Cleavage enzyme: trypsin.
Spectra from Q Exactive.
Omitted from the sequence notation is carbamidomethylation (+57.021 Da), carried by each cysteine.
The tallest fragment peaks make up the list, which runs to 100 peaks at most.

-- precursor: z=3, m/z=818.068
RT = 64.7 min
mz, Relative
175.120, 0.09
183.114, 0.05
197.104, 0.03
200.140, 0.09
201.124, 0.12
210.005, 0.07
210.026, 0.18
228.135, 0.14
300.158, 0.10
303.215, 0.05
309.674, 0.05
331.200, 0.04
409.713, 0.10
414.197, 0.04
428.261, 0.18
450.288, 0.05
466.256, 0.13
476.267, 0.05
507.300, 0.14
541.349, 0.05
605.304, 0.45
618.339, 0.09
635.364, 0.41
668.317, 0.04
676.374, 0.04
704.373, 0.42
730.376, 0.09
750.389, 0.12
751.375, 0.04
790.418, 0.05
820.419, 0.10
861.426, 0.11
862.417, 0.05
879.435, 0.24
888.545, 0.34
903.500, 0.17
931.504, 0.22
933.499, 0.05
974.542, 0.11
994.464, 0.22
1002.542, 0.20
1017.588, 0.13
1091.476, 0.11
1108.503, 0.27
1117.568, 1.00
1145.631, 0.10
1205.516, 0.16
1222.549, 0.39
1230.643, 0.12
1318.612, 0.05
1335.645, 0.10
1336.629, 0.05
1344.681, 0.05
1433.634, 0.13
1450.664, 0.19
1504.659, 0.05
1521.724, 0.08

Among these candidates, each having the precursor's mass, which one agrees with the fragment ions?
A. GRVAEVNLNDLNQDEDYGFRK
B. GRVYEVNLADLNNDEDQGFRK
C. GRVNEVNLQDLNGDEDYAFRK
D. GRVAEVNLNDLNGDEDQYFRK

The peptide is GRVYEVNLADLNNDEDQGFRK (B).

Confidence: 99%
Ions assigned: b2-NH3 at 197.104; int NL-CO at 200.140; int NL at 228.135; int LAD at 300.158; y2 at 303.215; y5-NH3(2+) at 309.674; b7(2+) at 409.713; int NLAD at 414.197; y3 at 450.288; b8(2+) at 466.256; b4 at 476.267; y4 at 507.300; b5 at 605.304; y5-NH3 at 618.339; y5 at 635.364; y11(2+) at 668.317; b6 at 704.373; y6 at 750.389; y7-H2O at 861.426; y7-NH3 at 862.417; y7 at 879.435; b8 at 931.504; a9 at 974.542; y8 at 994.464; b9 at 1002.542; y9-NH3 at 1091.476; y9 at 1108.503; b10 at 1117.568; y10-NH3 at 1205.516; y10 at 1222.549; b11 at 1230.643; y11-NH3 at 1318.612; y11 at 1335.645; b12 at 1344.681; y12-NH3 at 1433.634; y12 at 1450.664; y13-NH3 at 1504.659
Probable second peptide in the scan: LSQYQEPLHLPGVR [z=2] - y1 at 175.120; b2 at 201.124; y4 at 428.261; y5 at 541.349; y8 at 888.545; y9 at 1017.588